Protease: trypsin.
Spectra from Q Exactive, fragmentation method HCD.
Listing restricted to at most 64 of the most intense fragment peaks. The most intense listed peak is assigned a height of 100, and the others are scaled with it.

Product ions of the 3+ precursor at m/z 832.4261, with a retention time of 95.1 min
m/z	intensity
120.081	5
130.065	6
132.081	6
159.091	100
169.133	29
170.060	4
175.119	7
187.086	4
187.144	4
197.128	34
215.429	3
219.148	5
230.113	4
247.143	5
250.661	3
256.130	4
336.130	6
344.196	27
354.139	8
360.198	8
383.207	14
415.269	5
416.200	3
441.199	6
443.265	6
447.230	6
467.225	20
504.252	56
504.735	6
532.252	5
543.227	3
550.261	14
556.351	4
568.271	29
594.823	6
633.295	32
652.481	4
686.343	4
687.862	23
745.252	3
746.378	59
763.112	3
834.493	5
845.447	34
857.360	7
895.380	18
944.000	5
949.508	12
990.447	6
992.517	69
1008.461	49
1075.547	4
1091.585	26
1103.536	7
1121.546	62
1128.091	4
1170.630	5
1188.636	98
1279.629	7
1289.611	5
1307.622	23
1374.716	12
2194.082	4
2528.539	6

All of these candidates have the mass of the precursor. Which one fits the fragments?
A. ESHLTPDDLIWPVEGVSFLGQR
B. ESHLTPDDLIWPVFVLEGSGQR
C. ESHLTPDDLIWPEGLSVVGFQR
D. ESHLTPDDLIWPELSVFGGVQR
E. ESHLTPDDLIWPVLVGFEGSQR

Answer: B (ESHLTPDDLIWPVFVLEGSGQR).

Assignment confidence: secure, 99%
Peak assignments: immonium F at 120.081, immonium W at 159.091, int(PV-28) at 169.133, y1 at 175.119, int(PV) at 197.128, int(VF-28) at 219.148, int(VF) at 247.143, b3-18 at 336.130, int(PVF) at 344.196, b3 at 354.139, y3 at 360.198, int(WPV) at 383.207, int(PDDL) at 441.199, int(PVFV) at 443.265, y4 at 447.230, b4 at 467.225, y5 at 504.252, b9^2 at 504.735, b5-18 at 550.261, int(PVFVL) at 556.351, b5 at 568.271, y11^2 at 594.823, y6 at 633.295, y12^2 at 687.862, y7 at 746.378, y8 at 845.447, b8 at 895.380, b9-18 at 990.447, y9 at 992.517, b9 at 1008.461, y10 at 1091.585, b10-18 at 1103.536, b10 at 1121.546, y11-18 at 1170.630, y11 at 1188.636, a11 at 1279.629, b11-18 at 1289.611, b11 at 1307.622, y12 at 1374.716